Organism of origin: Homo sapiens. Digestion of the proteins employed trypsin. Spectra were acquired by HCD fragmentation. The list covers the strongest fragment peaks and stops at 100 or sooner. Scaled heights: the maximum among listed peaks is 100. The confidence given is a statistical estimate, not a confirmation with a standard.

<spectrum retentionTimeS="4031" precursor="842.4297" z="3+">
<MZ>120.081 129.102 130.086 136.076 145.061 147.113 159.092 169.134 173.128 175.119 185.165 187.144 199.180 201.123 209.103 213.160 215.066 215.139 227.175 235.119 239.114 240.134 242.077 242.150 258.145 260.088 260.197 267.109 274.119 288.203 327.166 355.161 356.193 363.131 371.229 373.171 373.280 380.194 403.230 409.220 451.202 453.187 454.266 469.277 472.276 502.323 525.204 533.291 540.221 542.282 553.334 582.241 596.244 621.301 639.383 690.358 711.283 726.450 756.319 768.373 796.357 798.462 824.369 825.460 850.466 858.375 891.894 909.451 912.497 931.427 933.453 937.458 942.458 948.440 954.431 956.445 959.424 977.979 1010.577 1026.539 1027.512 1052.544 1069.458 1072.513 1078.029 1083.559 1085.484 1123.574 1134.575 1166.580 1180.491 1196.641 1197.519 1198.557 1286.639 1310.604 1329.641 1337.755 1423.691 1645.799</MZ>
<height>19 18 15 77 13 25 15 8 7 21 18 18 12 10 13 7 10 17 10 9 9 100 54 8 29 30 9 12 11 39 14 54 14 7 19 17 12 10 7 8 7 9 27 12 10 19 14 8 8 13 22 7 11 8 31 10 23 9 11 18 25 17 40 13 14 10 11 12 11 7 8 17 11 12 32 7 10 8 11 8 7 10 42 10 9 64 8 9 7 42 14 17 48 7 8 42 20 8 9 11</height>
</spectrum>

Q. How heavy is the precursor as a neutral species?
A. The neutral mass is 2524.267 Da, from (m/z − 1.00728) × 3.

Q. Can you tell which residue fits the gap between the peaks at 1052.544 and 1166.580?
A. The gap amounts to 114.036; the matching residue is asparagine (N) at residue mass 114.043.

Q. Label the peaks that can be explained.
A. 147.113 [y1], 260.197 [y2], 373.280 [y3], 187.144 [y3²⁺], 502.323 [y4], 639.383 [y5], 825.460 [y6], 912.497 [y7], 1026.539 [y8], 1083.559 [y9], 542.282 [y9²⁺], 1196.641 [y10], 1645.799 [y14], 942.458 [y16²⁺], 977.979 [y17²⁺], 1027.512 [y18²⁺], 1078.029 [y19²⁺], 1134.575 [y20²⁺], 145.061 [b1], 258.145 [b2], 371.229 [b3], 472.276 [b4], 1052.544 [b10], 1166.580 [b11], 1329.641 [b12], 129.102 [y1-H2O], 130.086 [y1-NH3], 933.453 [y16-H2O²⁺], 240.134 [b2-H2O], 454.266 [b4-H2O], 553.334 [b5-H2O], 380.194 [int HEI], 409.220 [int TVAH], 453.187 [int WHE], 540.221 [int SWHE], 136.076 [imm Y], 159.092 [imm W]

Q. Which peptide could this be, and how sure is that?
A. [+43.0058]-TLITVAHTDGNYLGNSWHEILK - secure

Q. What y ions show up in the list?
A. y1, y2, y3, y4, y5, y6, y7, y8, y9, y10, y14, y16, y17, y18, y19 and y20.

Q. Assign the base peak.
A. The m/z 240.134 peak is b2-H2O, meaning the first 2 residues (TL), charge 1+ after loss of water.

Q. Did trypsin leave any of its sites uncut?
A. None present.